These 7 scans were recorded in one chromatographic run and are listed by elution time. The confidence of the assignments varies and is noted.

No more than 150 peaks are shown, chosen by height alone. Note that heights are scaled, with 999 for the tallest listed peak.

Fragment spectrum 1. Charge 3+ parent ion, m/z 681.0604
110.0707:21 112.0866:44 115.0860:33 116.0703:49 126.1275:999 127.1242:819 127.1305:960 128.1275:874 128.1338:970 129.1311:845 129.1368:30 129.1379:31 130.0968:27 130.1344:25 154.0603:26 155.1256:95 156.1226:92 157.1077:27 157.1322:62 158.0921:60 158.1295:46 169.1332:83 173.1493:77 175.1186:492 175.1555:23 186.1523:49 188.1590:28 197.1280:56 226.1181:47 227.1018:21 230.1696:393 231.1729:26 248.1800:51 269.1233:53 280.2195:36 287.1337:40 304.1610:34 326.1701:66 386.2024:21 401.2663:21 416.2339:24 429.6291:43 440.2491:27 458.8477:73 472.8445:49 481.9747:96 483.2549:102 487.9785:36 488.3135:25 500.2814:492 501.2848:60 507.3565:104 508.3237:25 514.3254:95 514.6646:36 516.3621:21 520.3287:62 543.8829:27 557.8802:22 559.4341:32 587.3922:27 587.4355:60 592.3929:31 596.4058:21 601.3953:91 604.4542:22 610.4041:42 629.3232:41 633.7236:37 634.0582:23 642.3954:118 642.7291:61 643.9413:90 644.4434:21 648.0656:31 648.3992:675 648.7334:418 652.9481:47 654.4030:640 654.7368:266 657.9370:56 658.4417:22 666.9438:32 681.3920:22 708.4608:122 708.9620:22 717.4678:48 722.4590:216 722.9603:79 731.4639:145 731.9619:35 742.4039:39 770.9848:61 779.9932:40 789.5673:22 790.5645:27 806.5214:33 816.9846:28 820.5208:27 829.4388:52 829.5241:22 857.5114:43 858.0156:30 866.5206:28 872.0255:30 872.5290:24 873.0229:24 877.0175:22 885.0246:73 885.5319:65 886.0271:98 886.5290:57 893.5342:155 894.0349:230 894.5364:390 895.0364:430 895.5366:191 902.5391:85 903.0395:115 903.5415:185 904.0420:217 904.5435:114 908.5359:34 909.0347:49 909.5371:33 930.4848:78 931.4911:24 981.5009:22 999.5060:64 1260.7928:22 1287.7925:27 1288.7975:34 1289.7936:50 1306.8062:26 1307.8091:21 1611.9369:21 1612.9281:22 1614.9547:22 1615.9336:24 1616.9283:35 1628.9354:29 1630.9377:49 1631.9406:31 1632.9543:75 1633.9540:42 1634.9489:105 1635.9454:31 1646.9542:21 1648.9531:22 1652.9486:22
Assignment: (tmt)-K(tmt)K(tmt)S(ph)TSLEPVER
Confidence: 99%
Organism: Homo sapiens | Neutral mass: 2040.159 Da
Labelled peaks: R-NH3 immonium = 112.0866, reporter ion = 126.1275, reporter ion = 127.1242, reporter ion = 127.1305, reporter ion = 128.1275, reporter ion = 128.1338, reporter ion = 129.1311, reporter ion = 129.1368, reporter ion = 129.1379, reporter ion = 130.1344, y1-H2O = 157.1077, y1-NH3 = 158.0921, y1 = 175.1186, whole tag = 230.1696, whole tag isotope = 231.1729, y2-NH3 = 287.1337, y2 = 304.1610, int(EPV) = 326.1701, y3-NH3 = 386.2024, b2++ = 472.8445, y4-NH3 = 483.2549, y4 = 500.2814, y4 isotope = 501.2848, b3-H3PO4++ = 507.3565, b4-H3PO4++ = 557.8802, a1 = 559.4341, b5-H3PO4++ = 601.3953, y5 = 629.3232, p-H3PO4+++ = 648.3992, p-H3PO4+++ isotope = 648.7334, b6-H3PO4++ = 657.9370, b6-H3PO4++ isotope = 658.4417, b7-H3PO4++ = 722.4590, b7-H3PO4++ isotope = 722.9603, y6 = 742.4039, b8-H3PO4++ = 770.9848, b9-H3PO4++ = 820.5208, y7 = 829.4388, y8 = 930.4848, y8 isotope = 931.4911, y9-H3PO4 = 999.5060

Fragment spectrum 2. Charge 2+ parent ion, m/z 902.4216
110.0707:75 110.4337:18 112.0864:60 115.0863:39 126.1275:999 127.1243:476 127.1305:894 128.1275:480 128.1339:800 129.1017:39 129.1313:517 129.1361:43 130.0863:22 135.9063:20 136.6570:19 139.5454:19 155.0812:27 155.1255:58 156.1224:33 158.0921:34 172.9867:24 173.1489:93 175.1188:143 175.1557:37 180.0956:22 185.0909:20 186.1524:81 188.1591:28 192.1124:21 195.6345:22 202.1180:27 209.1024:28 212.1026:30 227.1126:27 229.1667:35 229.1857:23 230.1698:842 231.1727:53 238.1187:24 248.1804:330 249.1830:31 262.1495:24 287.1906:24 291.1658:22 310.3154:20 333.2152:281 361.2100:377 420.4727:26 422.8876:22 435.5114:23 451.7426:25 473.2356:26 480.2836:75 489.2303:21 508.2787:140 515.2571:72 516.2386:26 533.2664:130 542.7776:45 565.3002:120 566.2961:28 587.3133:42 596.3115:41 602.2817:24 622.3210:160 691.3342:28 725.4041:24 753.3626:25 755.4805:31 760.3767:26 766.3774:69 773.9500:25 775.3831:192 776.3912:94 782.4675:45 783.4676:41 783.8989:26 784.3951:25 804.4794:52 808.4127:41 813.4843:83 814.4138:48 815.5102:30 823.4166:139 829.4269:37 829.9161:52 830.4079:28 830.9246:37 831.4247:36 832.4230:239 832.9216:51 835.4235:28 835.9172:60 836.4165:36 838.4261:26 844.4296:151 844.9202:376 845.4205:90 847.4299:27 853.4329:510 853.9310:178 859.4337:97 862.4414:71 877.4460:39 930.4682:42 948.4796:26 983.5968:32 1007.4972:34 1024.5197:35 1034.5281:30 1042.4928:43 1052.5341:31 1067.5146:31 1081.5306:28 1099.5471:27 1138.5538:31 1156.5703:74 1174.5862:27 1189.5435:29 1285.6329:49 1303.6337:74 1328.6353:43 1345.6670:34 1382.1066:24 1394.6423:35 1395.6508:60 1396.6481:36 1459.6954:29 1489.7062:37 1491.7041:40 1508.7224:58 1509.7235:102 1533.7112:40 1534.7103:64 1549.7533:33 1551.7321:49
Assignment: (tmt)-MFGGPGTAS(ph)RPSSSR
Confidence: 75%
Could also be: (tmt)-MFGGPGTASRPSS(ph)SR (prob. 10%); (tmt)-MFGGPGTASRPS(ph)SSR (prob. 5%)
These differ only in where the modification sits.
Organism: Homo sapiens | Neutral mass: 1802.829 Da
Labelled peaks for the first candidate: R-NH3 immonium = 112.0864, reporter ion = 126.1275, reporter ion = 127.1243, reporter ion = 127.1305, reporter ion = 128.1275, reporter ion = 128.1339, reporter ion = 129.1313, reporter ion = 129.1361, y1-NH3 = 158.0921, y1 = 175.1188, int(GGP) = 212.1026, whole tag = 230.1698, whole tag isotope = 231.1727, y2 = 262.1495, a1 = 333.2152, b1 = 361.2100, a2 = 480.2836, b2 = 508.2787, y5-H2O = 515.2571, y5-NH3 = 516.2386, y5 = 533.2664, y11-H3PO4++ = 542.7776, b3 = 565.3002, b4 = 622.3210, b14-H3PO4++ = 766.3774, y8-H3PO4 = 829.4269, p-H3PO4++ = 853.4329, p-H3PO4++ isotope = 853.9310, b7-H2O = 859.4337, b7 = 877.4460, b8-H2O = 930.4682, b8 = 948.4796, y14-H3PO4 = 1345.6670

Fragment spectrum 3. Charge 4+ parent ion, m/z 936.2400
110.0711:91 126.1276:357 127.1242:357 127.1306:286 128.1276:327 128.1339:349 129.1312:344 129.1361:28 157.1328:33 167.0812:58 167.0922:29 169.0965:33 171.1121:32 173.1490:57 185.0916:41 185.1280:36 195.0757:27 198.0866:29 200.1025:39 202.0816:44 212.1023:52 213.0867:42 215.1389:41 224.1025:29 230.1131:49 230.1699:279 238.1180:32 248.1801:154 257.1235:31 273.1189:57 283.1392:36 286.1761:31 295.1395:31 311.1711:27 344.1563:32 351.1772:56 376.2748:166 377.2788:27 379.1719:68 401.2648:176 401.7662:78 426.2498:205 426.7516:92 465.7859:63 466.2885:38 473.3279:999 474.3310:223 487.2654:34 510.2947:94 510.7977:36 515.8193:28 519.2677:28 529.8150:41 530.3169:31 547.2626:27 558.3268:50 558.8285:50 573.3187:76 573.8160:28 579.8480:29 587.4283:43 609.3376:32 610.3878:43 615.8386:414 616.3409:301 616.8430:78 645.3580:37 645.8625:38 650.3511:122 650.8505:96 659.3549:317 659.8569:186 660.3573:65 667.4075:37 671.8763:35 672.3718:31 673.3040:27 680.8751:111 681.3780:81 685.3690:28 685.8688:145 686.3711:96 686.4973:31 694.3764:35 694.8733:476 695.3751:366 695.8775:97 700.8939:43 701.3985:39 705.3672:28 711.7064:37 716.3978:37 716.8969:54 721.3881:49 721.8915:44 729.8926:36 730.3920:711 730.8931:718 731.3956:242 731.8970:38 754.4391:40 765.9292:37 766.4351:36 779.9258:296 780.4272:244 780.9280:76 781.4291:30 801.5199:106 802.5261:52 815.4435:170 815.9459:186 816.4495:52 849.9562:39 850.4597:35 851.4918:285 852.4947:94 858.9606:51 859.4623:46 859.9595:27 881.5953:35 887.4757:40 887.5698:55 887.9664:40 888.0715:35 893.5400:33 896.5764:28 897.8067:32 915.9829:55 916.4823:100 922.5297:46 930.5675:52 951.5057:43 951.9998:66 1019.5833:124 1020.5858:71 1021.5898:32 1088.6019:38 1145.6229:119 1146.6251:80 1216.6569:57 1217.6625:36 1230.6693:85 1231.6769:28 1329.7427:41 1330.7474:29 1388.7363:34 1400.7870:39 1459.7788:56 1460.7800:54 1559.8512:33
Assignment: (tmt)-K(tmt)VDEGAGDSAAVASGGAQTLALAGS(ph)PAPSGHPK(tmt)
Confidence: 99%
Organism: Homo sapiens | Neutral mass: 3740.931 Da
Labelled peaks: H immonium = 110.0711, reporter ion = 126.1276, reporter ion = 127.1242, reporter ion = 127.1306, reporter ion = 128.1276, reporter ion = 128.1339, reporter ion = 129.1312, reporter ion = 129.1361, int(LA-CO) = 157.1328, int(PS-H2O) = 167.0812, int(PA) = 169.0965, int(AV) = 171.1121, int(PS) = 185.0916, int(LA) = 185.1280, int(AQ) = 200.1025, int(SGG) = 202.0816, int(QT-H2O) = 212.1023, int(TL) = 215.1389, int(QT) = 230.1131, whole tag = 230.1699, int(GAQ) = 257.1235, int(ASGG) = 273.1189, int(TLA) = 286.1761, y1 = 376.2748, y1 isotope = 377.2788, int(PSGH) = 379.1719, b3++ = 401.2648, b3++ isotope = 401.7662, y6++ = 426.2498, y6++ isotope = 426.7516, b4++ = 465.7859, b4++ isotope = 466.2885, y2 = 473.3279, y2 isotope = 474.3310, y8++ = 510.2947, y8++ isotope = 510.7977, b6++ = 529.8150, b6++ isotope = 530.3169, int(PAPSGH) = 547.2626, b7++ = 558.3268, b7++ isotope = 558.8285, y10-H3PO4++ = 573.3187, y10-H3PO4++ isotope = 573.8160, b1 = 587.4283, y3 = 610.3878, b8++ = 615.8386, b8++ isotope = 616.3409, b8++ 2nd isotope = 616.8430, b9-H2O++ = 650.3511, b9-H2O++ isotope = 650.8505, b9++ = 659.3549, b9++ isotope = 659.8569, b9++ 2nd isotope = 660.3573, y4 = 667.4075, b10-H2O++ = 685.8688, b10-H2O++ isotope = 686.3711, b2 = 686.4973, b10++ = 694.8733, b10++ isotope = 695.3751, b10++ 2nd isotope = 695.8775, y13-H3PO4++ = 700.8939, y13-H3PO4++ isotope = 701.3985, b11-H2O++ = 721.3881, b11-H2O++ isotope = 721.8915, b11++ = 730.3920, b11++ isotope = 730.8931, b11++ 2nd isotope = 731.3956, b11++ 3rd isotope = 731.8970, y5 = 754.4391, b12++ = 779.9258, b12++ isotope = 780.4272, b12++ 2nd isotope = 780.9280, b12++ 3rd isotope = 781.4291, b3 = 801.5199, b3 isotope = 802.5261, b13++ = 815.4435, b13++ isotope = 815.9459, b13++ 2nd isotope = 816.4495, b14-H2O++ = 849.9562, b14-H2O++ isotope = 850.4597, y6 = 851.4918, y6 isotope = 852.4947, b14++ = 858.9606, b14++ isotope = 859.4623, b14++ 2nd isotope = 859.9595, b15++ = 887.4757, b16++ = 915.9829, b16++ isotope = 916.4823, y7 = 922.5297, b4 = 930.5675, b17++ = 951.5057, b17++ isotope = 951.9998, y8 = 1019.5833, y8 isotope = 1020.5858, y8 2nd isotope = 1021.5898, y9-H3PO4 = 1088.6019, y10-H3PO4 = 1145.6229, y10-H3PO4 isotope = 1146.6251, y11-H3PO4 = 1216.6569, y11-H3PO4 isotope = 1217.6625, b8 = 1230.6693, b8 isotope = 1231.6769, y12-H3PO4 = 1329.7427, y12-H3PO4 isotope = 1330.7474, b10 = 1388.7363, y13-H3PO4 = 1400.7870, b11 = 1459.7788, b11 isotope = 1460.7800

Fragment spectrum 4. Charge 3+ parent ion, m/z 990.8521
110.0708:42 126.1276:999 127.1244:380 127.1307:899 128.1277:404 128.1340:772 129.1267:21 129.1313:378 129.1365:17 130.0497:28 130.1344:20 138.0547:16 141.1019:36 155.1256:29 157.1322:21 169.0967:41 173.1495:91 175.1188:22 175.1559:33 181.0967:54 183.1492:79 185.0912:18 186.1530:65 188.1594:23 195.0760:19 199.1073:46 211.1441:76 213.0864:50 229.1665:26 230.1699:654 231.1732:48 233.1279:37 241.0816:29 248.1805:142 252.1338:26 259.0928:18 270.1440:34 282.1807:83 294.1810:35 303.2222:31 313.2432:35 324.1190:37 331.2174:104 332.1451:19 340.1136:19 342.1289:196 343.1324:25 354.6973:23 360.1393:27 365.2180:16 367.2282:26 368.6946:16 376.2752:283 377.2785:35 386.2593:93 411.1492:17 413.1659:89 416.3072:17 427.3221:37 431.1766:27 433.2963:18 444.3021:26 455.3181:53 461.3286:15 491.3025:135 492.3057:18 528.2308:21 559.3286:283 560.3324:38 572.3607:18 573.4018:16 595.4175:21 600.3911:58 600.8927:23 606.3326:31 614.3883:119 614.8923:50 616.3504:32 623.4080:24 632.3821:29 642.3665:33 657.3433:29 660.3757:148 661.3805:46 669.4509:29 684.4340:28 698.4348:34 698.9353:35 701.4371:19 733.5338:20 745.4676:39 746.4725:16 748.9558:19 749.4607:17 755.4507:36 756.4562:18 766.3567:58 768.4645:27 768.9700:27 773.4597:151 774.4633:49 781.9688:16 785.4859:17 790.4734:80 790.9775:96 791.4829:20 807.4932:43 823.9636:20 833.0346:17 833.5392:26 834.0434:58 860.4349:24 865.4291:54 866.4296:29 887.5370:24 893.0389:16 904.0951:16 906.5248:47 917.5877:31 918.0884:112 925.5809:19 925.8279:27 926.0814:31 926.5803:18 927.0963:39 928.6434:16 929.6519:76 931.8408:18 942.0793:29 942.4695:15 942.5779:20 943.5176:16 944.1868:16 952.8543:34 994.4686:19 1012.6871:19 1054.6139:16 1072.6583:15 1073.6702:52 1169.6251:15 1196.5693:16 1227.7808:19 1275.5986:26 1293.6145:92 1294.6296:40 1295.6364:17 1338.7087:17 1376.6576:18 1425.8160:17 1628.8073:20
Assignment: (tmt)-TLDTLPK(tmt)PATT(ph)PTTEVC(cam)DDK(tmt)
Confidence: 98%
Organism: Homo sapiens | Neutral mass: 2969.534 Da
Labelled peaks: reporter ion = 126.1276, reporter ion = 127.1244, reporter ion = 127.1307, reporter ion = 128.1277, reporter ion = 128.1340, reporter ion = 129.1267, reporter ion = 129.1313, reporter ion = 129.1365, reporter ion = 130.1344, whole tag = 230.1699, whole tag isotope = 231.1732, int(PAT-H2O) = 252.1338, int(PAT) = 270.1440, a1 = 303.2222, b1 = 331.2174, int(TTE) = 332.1451, y1 = 376.2752, y1 isotope = 377.2785, a2 = 416.3072, b2 = 444.3021, y2 = 491.3025, y2 isotope = 492.3057, b3 = 559.3286, b3 isotope = 560.3324, y3 = 606.3326, b7++ = 614.3883, b7++ isotope = 614.8923, int(PK(tmt)PA) = 623.4080, a4 = 632.3821, b4-H2O = 642.3665, b4 = 660.3757, b4 isotope = 661.3805, int(TLPK(tmt)) = 669.4509, b9++ = 698.4348, b9++ isotope = 698.9353, a5 = 745.4676, a5 isotope = 746.4725, b10++ = 748.9558, b10++ isotope = 749.4607, b5-H2O = 755.4507, b5-H2O isotope = 756.4562, y4 = 766.3567, b5 = 773.4597, b5 isotope = 774.4633, b11-H3PO4++ = 790.4734, b11-H3PO4++ isotope = 790.9775, b11-H3PO4++ 2nd isotope = 791.4829, y5 = 865.4291, y5 isotope = 866.4296, y6 = 994.4686, y8 = 1196.5693, b7 = 1227.7808, y9-H2O = 1275.5986, y9 = 1293.6145, y10-H3PO4 = 1376.6576

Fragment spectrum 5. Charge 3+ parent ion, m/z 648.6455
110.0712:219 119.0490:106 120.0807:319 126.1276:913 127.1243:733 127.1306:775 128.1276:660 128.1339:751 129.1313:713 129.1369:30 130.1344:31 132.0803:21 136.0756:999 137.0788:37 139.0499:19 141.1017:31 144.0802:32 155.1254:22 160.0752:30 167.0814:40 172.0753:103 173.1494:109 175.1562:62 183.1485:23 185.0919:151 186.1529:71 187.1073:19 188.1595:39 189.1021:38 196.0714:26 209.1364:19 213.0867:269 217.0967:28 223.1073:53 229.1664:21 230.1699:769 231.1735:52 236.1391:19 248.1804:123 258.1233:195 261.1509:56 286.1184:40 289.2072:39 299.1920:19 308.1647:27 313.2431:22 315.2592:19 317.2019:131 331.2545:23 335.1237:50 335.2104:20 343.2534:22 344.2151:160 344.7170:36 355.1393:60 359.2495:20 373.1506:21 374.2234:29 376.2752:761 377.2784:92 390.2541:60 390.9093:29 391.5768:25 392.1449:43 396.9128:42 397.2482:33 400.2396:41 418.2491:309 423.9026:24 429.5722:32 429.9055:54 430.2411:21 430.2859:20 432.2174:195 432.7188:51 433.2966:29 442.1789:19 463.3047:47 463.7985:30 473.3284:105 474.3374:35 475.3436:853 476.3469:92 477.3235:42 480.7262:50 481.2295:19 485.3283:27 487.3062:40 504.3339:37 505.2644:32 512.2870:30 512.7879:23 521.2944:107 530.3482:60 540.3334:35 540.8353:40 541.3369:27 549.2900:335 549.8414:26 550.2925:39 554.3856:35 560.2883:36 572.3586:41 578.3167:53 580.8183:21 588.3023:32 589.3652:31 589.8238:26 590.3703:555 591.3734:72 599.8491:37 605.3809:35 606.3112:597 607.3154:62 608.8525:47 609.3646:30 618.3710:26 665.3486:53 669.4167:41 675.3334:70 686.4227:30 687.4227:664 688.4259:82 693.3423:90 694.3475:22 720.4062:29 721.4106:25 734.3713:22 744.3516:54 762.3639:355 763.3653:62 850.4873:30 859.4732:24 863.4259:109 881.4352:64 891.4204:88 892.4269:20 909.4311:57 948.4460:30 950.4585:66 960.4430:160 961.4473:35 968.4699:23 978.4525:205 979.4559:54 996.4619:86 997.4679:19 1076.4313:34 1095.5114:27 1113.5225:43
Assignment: (tmt)-STMGSS(ph)FSYPDVK(tmt)
Confidence: 95%
Organism: Homo sapiens | Neutral mass: 1942.915 Da
Labelled peaks: F immonium = 120.0807, reporter ion = 126.1276, reporter ion = 127.1243, reporter ion = 127.1306, reporter ion = 128.1276, reporter ion = 128.1339, reporter ion = 129.1313, reporter ion = 129.1369, reporter ion = 130.1344, Y immonium = 136.0756, Y immonium isotope = 137.0788, int(PD-CO) = 185.0919, int(PD) = 213.0867, whole tag = 230.1699, whole tag isotope = 231.1735, a1 = 289.2072, b1 = 317.2019, y4-H2O++ = 335.2104, y4++ = 344.2151, y4++ isotope = 344.7170, y1-NH3 = 359.2495, y1 = 376.2752, y1 isotope = 377.2784, a2 = 390.2541, b2-H2O = 400.2396, b2 = 418.2491, y2 = 475.3436, y2 isotope = 476.3469, a3 = 521.2944, b3 = 549.2900, b3 isotope = 550.2925, y3-H2O = 572.3586, a4 = 578.3167, b4-H2O = 588.3023, y3 = 590.3703, y3 isotope = 591.3734, b4 = 606.3112, b4 isotope = 607.3154, a5 = 665.3486, y4-H2O = 669.4167, b5-H2O = 675.3334, y4 = 687.4227, y4 isotope = 688.4259, b5 = 693.3423, b5 isotope = 694.3475, b6-H3PO4 = 762.3639, b6-H3PO4 isotope = 763.3653, y5 = 850.4873, b7-H3PO4 = 909.4311, b8-H3PO4 = 996.4619, b8-H3PO4 isotope = 997.4679, b8-H2O = 1076.4313

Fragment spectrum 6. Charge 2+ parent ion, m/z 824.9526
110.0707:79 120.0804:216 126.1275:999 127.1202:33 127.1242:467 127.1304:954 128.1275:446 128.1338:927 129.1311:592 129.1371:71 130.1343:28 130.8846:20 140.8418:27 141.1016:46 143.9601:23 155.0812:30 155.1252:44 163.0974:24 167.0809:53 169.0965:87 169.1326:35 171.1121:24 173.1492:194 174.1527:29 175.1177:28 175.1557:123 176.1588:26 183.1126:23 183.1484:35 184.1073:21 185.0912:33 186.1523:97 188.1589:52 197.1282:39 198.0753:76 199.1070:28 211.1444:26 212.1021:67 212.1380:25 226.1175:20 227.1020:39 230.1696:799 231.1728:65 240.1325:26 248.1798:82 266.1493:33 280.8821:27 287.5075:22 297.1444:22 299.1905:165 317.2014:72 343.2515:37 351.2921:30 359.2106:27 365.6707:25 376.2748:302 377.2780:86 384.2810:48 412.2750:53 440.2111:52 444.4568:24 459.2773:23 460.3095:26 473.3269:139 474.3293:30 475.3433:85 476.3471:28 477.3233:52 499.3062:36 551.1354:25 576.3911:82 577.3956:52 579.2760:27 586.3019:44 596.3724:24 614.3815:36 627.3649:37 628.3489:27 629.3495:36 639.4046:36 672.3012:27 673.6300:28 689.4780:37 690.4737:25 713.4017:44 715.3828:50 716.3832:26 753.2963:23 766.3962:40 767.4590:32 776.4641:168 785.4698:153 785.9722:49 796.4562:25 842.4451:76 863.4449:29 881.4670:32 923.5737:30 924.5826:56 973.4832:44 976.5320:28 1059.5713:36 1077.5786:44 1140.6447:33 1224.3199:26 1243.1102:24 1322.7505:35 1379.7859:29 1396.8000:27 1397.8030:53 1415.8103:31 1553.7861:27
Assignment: (tmt)-S(ph)ISESFLTVK(tmt)
Confidence: 65%
Could also be: (tmt)-SIS(ph)ESFLTVK(tmt) (prob. 30%)
These differ only in where the modification sits.
Organism: Homo sapiens | Neutral mass: 1647.891 Da
Labelled peaks for the first candidate: F immonium = 120.0804, reporter ion = 126.1275, reporter ion = 127.1202, reporter ion = 127.1242, reporter ion = 127.1304, reporter ion = 128.1275, reporter ion = 128.1338, reporter ion = 129.1311, reporter ion = 129.1371, reporter ion = 130.1343, whole tag = 230.1696, whole tag isotope = 231.1728, y1 = 376.2748, y1 isotope = 377.2780, b2-H3PO4 = 412.2750, y2 = 475.3433, y2 isotope = 476.3471, b3-H3PO4 = 499.3062, y3 = 576.3911, y3 isotope = 577.3956, b3-H2O = 579.2760, b4-H3PO4 = 628.3489, y4 = 689.4780, b5-H3PO4 = 715.3828, b5-H3PO4 isotope = 716.3832, y6 = 923.5737

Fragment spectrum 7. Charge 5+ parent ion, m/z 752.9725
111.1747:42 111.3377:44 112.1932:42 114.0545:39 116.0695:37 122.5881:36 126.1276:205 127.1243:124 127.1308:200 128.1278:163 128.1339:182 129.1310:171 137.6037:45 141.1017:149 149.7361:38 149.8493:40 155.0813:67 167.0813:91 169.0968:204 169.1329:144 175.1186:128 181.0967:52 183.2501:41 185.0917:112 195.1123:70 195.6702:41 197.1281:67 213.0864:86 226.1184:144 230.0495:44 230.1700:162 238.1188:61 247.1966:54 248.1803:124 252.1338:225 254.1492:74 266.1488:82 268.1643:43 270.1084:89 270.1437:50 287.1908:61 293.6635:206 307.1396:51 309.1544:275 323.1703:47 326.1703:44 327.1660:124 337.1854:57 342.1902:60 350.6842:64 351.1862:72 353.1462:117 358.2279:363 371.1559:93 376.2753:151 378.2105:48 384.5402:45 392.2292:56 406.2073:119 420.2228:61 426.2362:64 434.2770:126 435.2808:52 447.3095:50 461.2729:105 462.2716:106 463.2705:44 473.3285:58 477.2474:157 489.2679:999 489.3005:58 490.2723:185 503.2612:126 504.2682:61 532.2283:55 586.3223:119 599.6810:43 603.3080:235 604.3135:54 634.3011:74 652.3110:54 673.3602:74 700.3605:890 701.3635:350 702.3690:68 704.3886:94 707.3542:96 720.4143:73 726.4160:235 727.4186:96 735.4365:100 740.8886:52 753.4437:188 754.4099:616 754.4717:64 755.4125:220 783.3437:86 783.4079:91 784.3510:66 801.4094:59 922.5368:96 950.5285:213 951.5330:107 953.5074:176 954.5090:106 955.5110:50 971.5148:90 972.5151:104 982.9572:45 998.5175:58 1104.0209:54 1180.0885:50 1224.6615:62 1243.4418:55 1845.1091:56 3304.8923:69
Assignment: (tmt)-GAMPPAPVPAGTPAPPGPATMMPDGT(ph)LGLTPPTTER
Confidence: 45%
Could also be: (tmt)-GAMPPAPVPAGT(ph)PAPPGPATMMPDGTLGLTPPTTER (prob. 30%); (tmt)-GAMPPAPVPAGTPAPPGPATMMPDGTLGLT(ph)PPTTER (prob. 15%); something unlisted (prob. 10%)
These differ only in where the modification sits.
Organism: Homo sapiens | Neutral mass: 3759.826 Da
Labelled peaks for the first candidate: reporter ion = 126.1276, reporter ion = 127.1243, reporter ion = 127.1308, reporter ion = 128.1278, reporter ion = 128.1339, reporter ion = 129.1310, y1 = 175.1186, int(PAG) = 226.1184, whole tag = 230.1700, int(PPG) = 252.1338, int(PPA) = 266.1488, int(APV) = 268.1643, int(PDG) = 270.1084, int(TPA) = 270.1437, b1 = 287.1908, int(APPG) = 323.1703, int(PAGT) = 327.1660, y6++ = 350.6842, b2 = 358.2279, int(PAPPG) = 420.2228, a3 = 461.2729, int(PPAPV) = 462.2716, int(PPAPV) isotope = 463.2705, b3 = 489.2679, b3 isotope = 490.2723, int(PATMM) = 532.2283, b4 = 586.3223, y5 = 603.3080, y5 isotope = 604.3135, y6 = 700.3605, y6 isotope = 701.3635, y6 2nd isotope = 702.3690, y7 = 801.4094, a8 = 922.5368, b8 = 950.5285, b8 isotope = 951.5330, y9-H2O = 953.5074, y9-H2O isotope = 954.5090, y9-H2O 2nd isotope = 955.5110, y9 = 971.5148, y9 isotope = 972.5151, y12-H3PO4 = 1224.6615

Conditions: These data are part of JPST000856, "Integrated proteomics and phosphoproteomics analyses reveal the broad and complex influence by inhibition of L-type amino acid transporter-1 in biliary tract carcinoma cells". The sample comes from Homo sapiens. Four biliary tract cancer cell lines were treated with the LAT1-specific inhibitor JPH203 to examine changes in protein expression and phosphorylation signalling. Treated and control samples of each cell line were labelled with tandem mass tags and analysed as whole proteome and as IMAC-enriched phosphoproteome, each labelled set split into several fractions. Cells treated with JPH203 for 1 day; proteins digested, TMT-labelled, phosphopeptides enriched by immobilized metal affinity chromatography (IMAC) or whole proteome analysed; fractionated; LC-MS/MS on Q Exactive with MS2-based TMT quantitation. Conditions of this sample: strain: HuCCT1; material: biliary tract cancer cells; extract: IMAC phosphopeptide enrichment. Proteolysis: trypsin. The experiment used Q Exactive as its mass spectrometer.